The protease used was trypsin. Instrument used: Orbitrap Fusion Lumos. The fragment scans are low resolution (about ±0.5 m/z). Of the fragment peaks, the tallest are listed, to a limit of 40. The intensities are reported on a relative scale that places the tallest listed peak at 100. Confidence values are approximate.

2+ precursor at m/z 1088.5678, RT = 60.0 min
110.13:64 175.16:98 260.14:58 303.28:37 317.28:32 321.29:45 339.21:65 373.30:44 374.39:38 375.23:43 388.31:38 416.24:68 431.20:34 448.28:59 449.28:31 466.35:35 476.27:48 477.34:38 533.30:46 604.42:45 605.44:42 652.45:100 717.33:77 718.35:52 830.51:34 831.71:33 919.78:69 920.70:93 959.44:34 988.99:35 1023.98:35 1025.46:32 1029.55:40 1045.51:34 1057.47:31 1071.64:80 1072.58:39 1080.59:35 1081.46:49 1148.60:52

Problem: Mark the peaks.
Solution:
mz,ion
175.16,y1 +R
317.28,y3 +AA
919.78,y18++
339.21,b3 +SNH
476.27,b4 +H
533.30,b5 +G
604.42,b6 +A
717.33,b7 +L
830.51,b8 +I
1029.55,b10 +QA
448.28,a4
110.13,imm(H)

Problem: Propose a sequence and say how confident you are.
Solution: {"SNHHGALIQAGATPVYLEAAR": "almost certain"}

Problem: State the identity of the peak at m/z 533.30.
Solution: The annotation at m/z 533.30 is b5, which stands for the first 5 residues (SNHHG), charge 1+.

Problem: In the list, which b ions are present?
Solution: b3, b4, b5, b6, b7, b8 and b10.